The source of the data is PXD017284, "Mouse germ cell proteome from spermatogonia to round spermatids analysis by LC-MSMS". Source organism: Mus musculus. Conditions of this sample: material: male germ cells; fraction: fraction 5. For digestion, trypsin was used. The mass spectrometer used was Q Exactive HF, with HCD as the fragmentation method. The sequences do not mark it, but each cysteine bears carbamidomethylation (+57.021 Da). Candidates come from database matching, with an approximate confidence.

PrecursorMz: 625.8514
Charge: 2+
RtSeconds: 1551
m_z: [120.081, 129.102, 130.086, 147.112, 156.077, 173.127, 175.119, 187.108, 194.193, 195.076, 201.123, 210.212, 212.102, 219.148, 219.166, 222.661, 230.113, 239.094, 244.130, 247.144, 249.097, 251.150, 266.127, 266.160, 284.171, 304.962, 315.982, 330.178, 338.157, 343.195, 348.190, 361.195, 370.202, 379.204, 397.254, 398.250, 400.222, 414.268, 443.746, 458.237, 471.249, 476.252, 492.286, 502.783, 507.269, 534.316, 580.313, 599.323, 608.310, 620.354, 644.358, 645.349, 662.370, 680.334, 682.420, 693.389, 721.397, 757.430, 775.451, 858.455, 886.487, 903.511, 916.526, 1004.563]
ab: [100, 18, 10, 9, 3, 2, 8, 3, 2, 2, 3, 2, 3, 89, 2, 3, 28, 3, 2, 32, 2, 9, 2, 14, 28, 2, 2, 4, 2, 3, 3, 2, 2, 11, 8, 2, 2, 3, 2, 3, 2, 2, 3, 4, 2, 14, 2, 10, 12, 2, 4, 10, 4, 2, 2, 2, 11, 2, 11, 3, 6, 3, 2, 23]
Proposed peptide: FVTQIQHIHK
Confidence: confident
Mods: none; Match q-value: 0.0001; Source protein: Protein Jumonji (Jarid2, Q62315); Measured neutral mass: 1249.688 Da
Annotation:
imm(F) 120.081
a2 219.148
b2 247.144
y2 284.171
internal-TQ 230.113
y8 1004.563
y1-18 129.102
y4 534.316
y2-18 266.160
y6 775.451
internal-IQH 379.204
y5-17 645.349
y1-17 130.086
y1 147.112
internal-HI 251.150
y3 397.254
y7-17 886.487
b3-18 330.178
y5 662.370
y8^2 502.783
internal-TQI 343.195
b4-18 458.237
b3 348.190
internal-VT 201.123
internal-TQ-18 212.102
y7 903.511
b4 476.252
y7-17^2 443.746
internal-VT-28 173.127
internal-QIQH 507.269